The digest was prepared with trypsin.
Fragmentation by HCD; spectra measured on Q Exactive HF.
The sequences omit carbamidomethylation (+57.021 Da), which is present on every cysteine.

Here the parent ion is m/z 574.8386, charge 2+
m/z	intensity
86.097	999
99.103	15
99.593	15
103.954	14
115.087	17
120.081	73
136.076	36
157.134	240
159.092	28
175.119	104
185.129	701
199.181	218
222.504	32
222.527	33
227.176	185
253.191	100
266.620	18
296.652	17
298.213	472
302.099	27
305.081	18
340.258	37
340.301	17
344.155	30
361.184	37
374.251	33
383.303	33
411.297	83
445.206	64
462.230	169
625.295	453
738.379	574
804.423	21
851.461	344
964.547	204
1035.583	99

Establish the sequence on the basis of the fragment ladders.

Since the precursor at m/z 574.8386 has charge 2+, its neutral mass is 1147.663 Da.

In the y series, reading runs from the C-terminus and begins at water plus a proton (19.018):
y1 175.119: +156.101 = R
y(n) 361.184: +186.065 = tentatively W, or A + D, or E + G, order unknown
y(n) 462.230: +101.046 = T
y(n) 625.295: +163.065 = Y
y(n) 738.379: +113.084 = L/I
y(n) 851.461: +113.082 = L/I
y(n) 964.547: +113.086 = L/I
y(n) 1035.583: +71.036 = A
The gap from the last y ion to the whole peptide (MH+) is 113.09, which corresponds to L/I

b series, read from the N-terminus, starting from a proton (1.007):
b2 185.129: +184.122 = tentatively A + L/I, order unknown
b3 298.213: +113.084 = L/I
b4 411.297: +113.084 = L/I

These steps get as far as LALLLYT(186.065 Da)R, leaving the gaps open. Leu and Ile weigh the same, so both are written L.

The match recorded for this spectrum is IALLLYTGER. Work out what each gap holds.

186.065: GE, 186.064 by calculation
Whole peptide: calculated 1147.660 Da, measured 1147.663.

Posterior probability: 0.99
Annotated peaks: immonium L/I (86.097) | immonium Y (136.076) | a2 (157.134) | y1 (175.119) | b2 (185.129) | LL-CO internal (199.181) | LL internal (227.176) | b3 (298.213) | LLL internal (340.258) | y3-NH3 (344.155) | y3 (361.184) | a4 (383.303) | b4 (411.297) | y4-NH3 (445.206) | y4 (462.230) | y5 (625.295) | y6 (738.379) | y7 (851.461) | y8 (964.547) | y9 (1035.583)